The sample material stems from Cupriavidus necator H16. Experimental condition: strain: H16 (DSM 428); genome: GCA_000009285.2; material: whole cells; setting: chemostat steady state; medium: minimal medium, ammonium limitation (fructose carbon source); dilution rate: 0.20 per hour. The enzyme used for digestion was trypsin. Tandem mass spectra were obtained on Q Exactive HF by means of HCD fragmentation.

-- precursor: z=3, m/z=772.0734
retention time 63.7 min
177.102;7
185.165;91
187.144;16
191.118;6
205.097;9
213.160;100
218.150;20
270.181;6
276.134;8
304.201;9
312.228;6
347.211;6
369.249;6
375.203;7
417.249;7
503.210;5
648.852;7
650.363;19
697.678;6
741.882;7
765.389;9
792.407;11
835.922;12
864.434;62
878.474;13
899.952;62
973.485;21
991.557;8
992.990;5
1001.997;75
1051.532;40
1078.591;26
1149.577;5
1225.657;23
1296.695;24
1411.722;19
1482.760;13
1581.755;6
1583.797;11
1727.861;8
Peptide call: VLVGFAGSTADAFSLLDRFEAK - almost certain, 99%
Calculated monoisotopic mass: 2313.2005 Da; Matched intensity: 93%; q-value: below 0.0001; Species: Cupriavidus necator; Order taken from the database: V1-L2, R18-E20, A21-K22
Explained peaks: 177.102 = internal-GF-CO, 185.165 = a2, 205.097 = internal-GF, 213.160 = b2, 218.150 = y2, 270.181 = internal-LVG, 276.134 = internal-GFA, 312.228 = b3, 369.249 = b4, 375.203 = internal-VGFA, 417.249 = internal-LVGF, 648.852 = y11²⁺, 650.363 = y5, 741.882 = y13²⁺, 765.389 = y6, 792.407 = y14²⁺, 835.922 = y15²⁺, 864.434 = y16²⁺, 878.474 = y7, 899.952 = y17²⁺, 973.485 = y18²⁺, 991.557 = y8, 992.990 = y19-H2O²⁺, 1001.997 = y19²⁺, 1051.532 = y20²⁺, 1078.591 = y9, 1225.657 = y10, 1296.695 = y11, 1411.722 = y12, 1482.760 = y13, 1583.797 = y14, 1727.861 = y16